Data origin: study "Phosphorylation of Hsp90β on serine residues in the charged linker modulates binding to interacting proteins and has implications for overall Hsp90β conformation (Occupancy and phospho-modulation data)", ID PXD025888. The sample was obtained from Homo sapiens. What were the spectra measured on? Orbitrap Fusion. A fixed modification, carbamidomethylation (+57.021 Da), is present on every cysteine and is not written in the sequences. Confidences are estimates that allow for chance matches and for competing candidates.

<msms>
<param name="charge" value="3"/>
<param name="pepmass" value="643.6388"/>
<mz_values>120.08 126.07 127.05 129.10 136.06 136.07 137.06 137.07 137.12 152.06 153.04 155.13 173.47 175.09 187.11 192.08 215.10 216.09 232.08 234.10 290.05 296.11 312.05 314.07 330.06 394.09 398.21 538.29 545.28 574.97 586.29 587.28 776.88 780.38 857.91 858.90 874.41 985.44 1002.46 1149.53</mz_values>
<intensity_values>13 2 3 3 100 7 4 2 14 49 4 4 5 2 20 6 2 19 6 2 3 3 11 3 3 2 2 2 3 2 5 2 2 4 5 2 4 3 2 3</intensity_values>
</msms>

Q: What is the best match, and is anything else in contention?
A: DVYK(+8)EHFQDDVFNEK(+8) [almost certain, 99%]

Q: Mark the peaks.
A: 120.08 (imm(F)), 136.07 (imm(Y)), 137.12 (y1-H2O), 155.13 (y1), 187.11 (a2), 215.10 (b2), 398.21 (y3), 545.28 (y4), 780.38 (b6), 857.91 (y13 2+), 874.41 (y7), 985.44 (y8-NH3), 1002.46 (y8), 1149.53 (y9)